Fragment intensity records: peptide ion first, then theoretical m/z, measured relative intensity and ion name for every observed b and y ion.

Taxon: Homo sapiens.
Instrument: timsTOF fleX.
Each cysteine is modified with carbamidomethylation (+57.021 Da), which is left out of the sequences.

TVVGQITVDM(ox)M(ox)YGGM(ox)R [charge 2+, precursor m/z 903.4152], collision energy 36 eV
<peaks>
436.197 0.42 = y4,
485.272 0.21 = b5,
598.356 0.64 = b6,
599.261 0.37 = y5,
699.404 0.50 = b7,
746.296 0.23 = y6,
798.472 0.29 = b8,
893.331 0.12 = y7,
913.499 0.09 = b9,
1008.358 0.53 = y8,
1060.534 0.48 = b10,
1107.427 0.13 = y9,
1207.570 0.21 = b11,
1208.474 1.00 = y10,
1321.558 0.42 = y11
</peaks>

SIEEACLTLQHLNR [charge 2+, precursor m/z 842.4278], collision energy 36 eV
<peaks>
289.162 0.56 = y2,
402.246 0.32 = y3,
459.209 0.26 = b4,
530.246 0.52 = b5,
539.305 0.52 = y4,
667.363 0.65 = y5,
690.276 0.18 = b6,
780.448 0.53 = y6,
803.360 0.18 = b7,
881.495 1.00 = y7,
904.408 0.32 = b8,
994.579 0.26 = y8,
1017.492 0.09 = b9,
1145.551 0.20 = b10,
1154.610 0.47 = y9,
1225.647 0.08 = y10
</peaks>